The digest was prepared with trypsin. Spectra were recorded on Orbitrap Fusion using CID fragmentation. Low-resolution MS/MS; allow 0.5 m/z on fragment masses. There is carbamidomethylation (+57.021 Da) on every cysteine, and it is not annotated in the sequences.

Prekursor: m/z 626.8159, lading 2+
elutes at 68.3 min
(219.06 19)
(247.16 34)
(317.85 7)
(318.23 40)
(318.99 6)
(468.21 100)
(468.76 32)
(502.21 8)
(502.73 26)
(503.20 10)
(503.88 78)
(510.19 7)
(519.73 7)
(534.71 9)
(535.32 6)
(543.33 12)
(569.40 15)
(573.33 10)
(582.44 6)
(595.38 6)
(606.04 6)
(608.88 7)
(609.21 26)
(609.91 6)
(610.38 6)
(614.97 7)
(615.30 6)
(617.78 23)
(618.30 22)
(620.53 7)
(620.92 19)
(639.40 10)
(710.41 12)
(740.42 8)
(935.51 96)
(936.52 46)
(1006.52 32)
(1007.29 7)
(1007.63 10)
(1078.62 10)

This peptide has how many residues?
It contains 12 residues.

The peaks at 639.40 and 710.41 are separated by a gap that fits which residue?
The two peaks differ by 71.01; this matches alanine (A), residue mass 71.04.

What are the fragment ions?
- y_4, 510.19
- y_5, 639.40
- y_6, 710.41
- y_9, 935.51
- y_9²⁺, 468.21
- y_10, 1006.52
- y_10²⁺, 503.88
- b_2, 247.16
- b_3, 318.23
- b_6, 543.33
- b_11, 1078.62
- a_2, 219.06
- precursor-H2O²⁺, 617.78
- y_9 M+1, 936.52

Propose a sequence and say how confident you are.
VFAPGAAESFTR
ID confidence: 0.99
Next best: n/a

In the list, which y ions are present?
y4, y5, y6, y9 and y10.

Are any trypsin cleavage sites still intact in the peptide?
None.

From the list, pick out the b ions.
b2, b3, b6 and b11.